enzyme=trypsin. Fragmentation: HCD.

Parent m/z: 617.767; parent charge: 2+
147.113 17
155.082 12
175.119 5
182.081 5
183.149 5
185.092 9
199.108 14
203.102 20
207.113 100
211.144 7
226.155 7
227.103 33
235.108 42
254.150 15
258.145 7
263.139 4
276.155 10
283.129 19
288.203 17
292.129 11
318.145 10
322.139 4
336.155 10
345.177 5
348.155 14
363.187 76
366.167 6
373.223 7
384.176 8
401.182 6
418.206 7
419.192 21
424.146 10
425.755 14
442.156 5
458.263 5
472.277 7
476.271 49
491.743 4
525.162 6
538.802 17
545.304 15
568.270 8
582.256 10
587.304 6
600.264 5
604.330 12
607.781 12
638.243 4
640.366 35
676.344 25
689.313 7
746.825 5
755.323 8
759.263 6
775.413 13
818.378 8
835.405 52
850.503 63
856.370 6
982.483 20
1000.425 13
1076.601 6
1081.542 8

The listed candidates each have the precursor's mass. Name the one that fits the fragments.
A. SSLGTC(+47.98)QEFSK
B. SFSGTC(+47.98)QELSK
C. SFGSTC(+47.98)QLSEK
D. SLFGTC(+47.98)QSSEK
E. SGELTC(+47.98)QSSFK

C = SFGSTC(+47.98)QLSEK.

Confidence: strong, 90%
Fragment annotation:
147.113 → y1
207.113 → a2
235.108 → b2
258.145 → y2-H2O
276.155 → y2
292.129 → b3
345.177 → y3-H2O
363.187 → y3
458.263 → y4-H2O
476.271 → y4
587.304 → y5-NH3
604.330 → y5
755.323 → y6
759.263 → b7
856.370 → y7
1000.425 → y9